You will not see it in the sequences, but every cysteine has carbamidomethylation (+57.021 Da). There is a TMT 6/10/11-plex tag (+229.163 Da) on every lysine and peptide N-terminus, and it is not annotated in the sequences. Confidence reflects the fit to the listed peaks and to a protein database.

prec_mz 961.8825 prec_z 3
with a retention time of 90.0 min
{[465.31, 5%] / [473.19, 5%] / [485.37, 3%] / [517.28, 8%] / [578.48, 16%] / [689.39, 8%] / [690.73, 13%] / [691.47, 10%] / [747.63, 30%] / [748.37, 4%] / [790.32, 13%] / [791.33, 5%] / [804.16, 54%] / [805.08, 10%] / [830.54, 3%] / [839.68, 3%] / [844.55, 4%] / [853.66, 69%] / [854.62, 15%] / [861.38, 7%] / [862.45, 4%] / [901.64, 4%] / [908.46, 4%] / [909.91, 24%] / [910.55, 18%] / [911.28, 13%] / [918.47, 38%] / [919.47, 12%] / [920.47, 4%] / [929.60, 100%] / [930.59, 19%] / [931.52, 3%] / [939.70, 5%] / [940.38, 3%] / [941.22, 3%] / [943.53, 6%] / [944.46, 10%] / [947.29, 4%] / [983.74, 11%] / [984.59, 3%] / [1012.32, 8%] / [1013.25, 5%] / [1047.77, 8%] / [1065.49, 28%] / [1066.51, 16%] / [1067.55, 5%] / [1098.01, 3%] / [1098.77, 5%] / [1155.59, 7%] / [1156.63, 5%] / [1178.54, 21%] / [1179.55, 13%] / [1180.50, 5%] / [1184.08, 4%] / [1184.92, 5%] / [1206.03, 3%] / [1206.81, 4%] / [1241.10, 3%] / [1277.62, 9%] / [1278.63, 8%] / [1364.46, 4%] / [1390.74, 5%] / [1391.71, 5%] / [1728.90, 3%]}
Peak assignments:
517.28	y4+
689.39	y6+ +GD
790.32	y7+ +T
861.38	y8+ +A
918.47	y9+ +G
1065.49	y10+ +F
1178.54	y11+ +I
1277.62	y12+ +V
1390.74	y13+ +L
1728.90	y16+ +PQI
1206.03	y20++
473.19	b2+ +QD
830.54	b3+ +K
465.31	b4++ +V
1155.59	b6+ +PE
578.48	b6++
690.73	b8++ +PQ
747.63	b9++ +I
804.16	b10++ +L
853.66	b11++ +V
909.91	b12++ +I
983.74	b13++ +F
1012.32	b14++ +G
1047.77	b15++ +A
1184.08	b18++ +TGD
929.60	y17++ or b4+
791.33	y7+ isotope
862.45	y8+ isotope
919.47	y9+ isotope
1066.51	y10+ isotope
1156.63	b6+ isotope
1179.55	y11+ isotope
1278.63	y12+ isotope
1391.71	y13+ isotope
Peptide: QDKVPEPQILVIFGATGDLTQR, 0.99
Mods: only the fixed ones
Theoretical neutral mass: 2882.6271 Da
Precursor mass error: -0.5 ppm
Matched intensity: 76%
From protein: Glucose-6-phosphate 1-dehydrogenase (zwf, P29686)
Protein positions: 16-37
Order not shown by the fragments: Q1-D2, P5-E6, P7-Q8, G17-D18, L19-R22

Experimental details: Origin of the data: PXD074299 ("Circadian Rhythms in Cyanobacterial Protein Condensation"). Origin (species): Synechococcus elongatus PCC 7942 = FACHB-805. The proteins were cleaved with trypsin. Spectra from Orbitrap Fusion Lumos, fragmentation method CID. Fragment tolerance: 0.5 m/z.